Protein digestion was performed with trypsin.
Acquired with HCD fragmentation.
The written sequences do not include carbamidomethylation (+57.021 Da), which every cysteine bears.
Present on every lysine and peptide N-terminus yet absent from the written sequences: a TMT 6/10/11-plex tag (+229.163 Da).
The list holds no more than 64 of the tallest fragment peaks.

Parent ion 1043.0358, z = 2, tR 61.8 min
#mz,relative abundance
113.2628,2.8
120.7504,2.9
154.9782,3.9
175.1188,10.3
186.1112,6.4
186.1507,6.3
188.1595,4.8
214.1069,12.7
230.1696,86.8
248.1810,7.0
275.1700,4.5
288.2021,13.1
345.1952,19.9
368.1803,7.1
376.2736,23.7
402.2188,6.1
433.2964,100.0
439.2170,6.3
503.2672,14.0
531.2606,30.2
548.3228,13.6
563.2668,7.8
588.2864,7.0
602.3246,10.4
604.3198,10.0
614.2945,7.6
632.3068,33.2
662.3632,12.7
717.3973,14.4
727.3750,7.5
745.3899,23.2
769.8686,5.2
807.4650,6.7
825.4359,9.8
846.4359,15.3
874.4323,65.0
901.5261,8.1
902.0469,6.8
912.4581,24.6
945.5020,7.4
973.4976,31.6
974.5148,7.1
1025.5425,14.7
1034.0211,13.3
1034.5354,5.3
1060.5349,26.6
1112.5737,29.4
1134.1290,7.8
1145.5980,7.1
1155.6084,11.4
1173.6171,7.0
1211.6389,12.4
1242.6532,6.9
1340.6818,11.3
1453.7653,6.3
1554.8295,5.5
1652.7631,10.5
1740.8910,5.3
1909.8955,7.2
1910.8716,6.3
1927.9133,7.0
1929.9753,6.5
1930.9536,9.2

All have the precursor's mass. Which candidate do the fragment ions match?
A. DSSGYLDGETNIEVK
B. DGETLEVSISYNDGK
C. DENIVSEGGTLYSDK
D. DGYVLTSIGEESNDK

Answer: B
The counts of b and y ions that match are 3 for A, 23 for B, 4 for C and 4 for D.

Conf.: 99%
Fragment matches: 376.2736 (y1), 433.2964 (y2), 548.3228 (y3), 662.3632 (y4), 825.4359 (y5), 912.4581 (y6), 1025.5425 (y7), 1112.5737 (y8), 1211.6389 (y9), 1340.6818 (y10), 1453.7653 (y11), 1554.8295 (y12), 1740.8910 (y14), 345.1952 (b1), 402.2188 (b2), 531.2606 (b3), 632.3068 (b4), 745.3899 (b5), 874.4323 (b6), 973.4976 (b7), 1060.5349 (b8), 1173.6171 (b9), 1652.7631 (b13), 614.2945 (b4-H2O), 727.3750 (b5-H2O), 1155.6084 (b9-H2O), 503.2672 (a3), 717.3973 (a5), 846.4359 (a6), 945.5020 (a7), 1034.0211 (parent-H2O++), 1034.5354 (parent-NH3++), 230.1696 (cleaved tag)